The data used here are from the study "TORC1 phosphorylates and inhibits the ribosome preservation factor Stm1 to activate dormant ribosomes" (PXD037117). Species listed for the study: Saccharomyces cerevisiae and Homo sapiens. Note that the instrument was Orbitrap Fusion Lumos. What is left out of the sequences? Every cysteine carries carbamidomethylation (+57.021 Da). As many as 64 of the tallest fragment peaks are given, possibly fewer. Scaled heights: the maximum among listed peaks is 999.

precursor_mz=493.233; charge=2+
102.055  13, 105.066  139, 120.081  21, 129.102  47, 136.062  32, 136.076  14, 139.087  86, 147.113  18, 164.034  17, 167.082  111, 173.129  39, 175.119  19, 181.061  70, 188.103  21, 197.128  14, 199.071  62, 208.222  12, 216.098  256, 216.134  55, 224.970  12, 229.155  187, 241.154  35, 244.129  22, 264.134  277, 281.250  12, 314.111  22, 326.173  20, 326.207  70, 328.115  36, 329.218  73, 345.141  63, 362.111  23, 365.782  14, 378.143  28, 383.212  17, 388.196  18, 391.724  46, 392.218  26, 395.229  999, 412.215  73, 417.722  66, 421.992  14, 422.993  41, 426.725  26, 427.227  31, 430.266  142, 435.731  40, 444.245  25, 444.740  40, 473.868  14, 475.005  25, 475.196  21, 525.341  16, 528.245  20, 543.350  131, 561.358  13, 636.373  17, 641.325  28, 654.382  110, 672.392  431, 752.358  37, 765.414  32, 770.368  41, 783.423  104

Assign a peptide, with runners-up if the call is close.
#1 SQELTIS[Phospho]K, 99%

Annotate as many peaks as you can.
Imm-E = 102.055, y1-H2O = 129.102, y1 = 147.113, a2 = 188.103, b2-NH3 = 199.071, b2 = 216.098, y2-H3PO4 = 216.134, y2 = 314.111, b3-NH3 = 328.115, y3-H3PO4 = 329.218, b3 = 345.141, y4-H3PO4 = 430.266, p-H3PO4^2+ = 444.245, y4 = 528.245, y5-H3PO4 = 543.350, y5 = 641.325, y6-H3PO4 = 672.392, y6-H2O = 752.358, y6 = 770.368

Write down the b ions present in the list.
b2 and b3.